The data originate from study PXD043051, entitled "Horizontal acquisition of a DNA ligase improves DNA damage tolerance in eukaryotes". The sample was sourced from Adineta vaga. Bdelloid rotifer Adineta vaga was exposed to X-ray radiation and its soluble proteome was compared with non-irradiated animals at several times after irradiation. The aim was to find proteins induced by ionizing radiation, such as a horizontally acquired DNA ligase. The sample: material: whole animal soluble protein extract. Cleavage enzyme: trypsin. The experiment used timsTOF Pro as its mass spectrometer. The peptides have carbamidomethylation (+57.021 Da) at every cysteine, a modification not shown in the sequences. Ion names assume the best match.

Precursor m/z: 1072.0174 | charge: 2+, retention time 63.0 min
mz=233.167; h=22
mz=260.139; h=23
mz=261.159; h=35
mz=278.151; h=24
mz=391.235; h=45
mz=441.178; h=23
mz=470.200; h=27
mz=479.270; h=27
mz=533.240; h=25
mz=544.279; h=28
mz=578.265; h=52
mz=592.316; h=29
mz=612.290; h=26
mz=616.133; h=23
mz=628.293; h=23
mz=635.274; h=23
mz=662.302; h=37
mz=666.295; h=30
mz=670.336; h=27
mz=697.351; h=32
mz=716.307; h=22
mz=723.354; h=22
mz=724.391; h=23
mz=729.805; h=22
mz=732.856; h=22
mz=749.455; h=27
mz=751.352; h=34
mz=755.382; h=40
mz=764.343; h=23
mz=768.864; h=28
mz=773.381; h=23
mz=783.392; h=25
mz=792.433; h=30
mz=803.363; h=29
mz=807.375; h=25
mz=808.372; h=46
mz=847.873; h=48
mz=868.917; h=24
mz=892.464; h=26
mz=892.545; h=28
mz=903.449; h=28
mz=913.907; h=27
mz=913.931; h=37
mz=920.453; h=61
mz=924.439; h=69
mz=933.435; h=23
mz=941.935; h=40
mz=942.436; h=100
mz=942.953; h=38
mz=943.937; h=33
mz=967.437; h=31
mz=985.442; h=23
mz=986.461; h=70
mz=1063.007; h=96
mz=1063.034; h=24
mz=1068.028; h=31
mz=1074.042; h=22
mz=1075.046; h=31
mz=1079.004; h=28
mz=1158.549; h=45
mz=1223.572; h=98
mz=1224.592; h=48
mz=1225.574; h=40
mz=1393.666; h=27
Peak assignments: 278.151 (y2); 391.235 (y3); 592.316 (y5); 755.382 (y6); 1223.572 (y10); 612.290 (y10(2+)); 1393.666 (y12); 697.351 (y12(2+)); 732.856 (y13(2+)); 783.392 (y14(2+)); 941.935 (y17(2+)); 261.159 (b2); 578.265 (b5); 807.375 (b8); 920.453 (b9); 933.435 (b17(2+)); 924.439 (b17-H2O(2+)); 233.167 (a2); 892.464 (a9); 1063.007 (parent-H2O(2+))
Best match: FLGMETAGIHETTYNSIMK
Probability correct: 99%
Runners-up: nothing close
Mods: none
Calculated monoisotopic mass: 2142.0126 Da
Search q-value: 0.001
Specificity: one end was not made by the enzyme
Order not fixed by the main ion series: F1-L2, G3-E5, H10-T13, N15-S16, M18-K19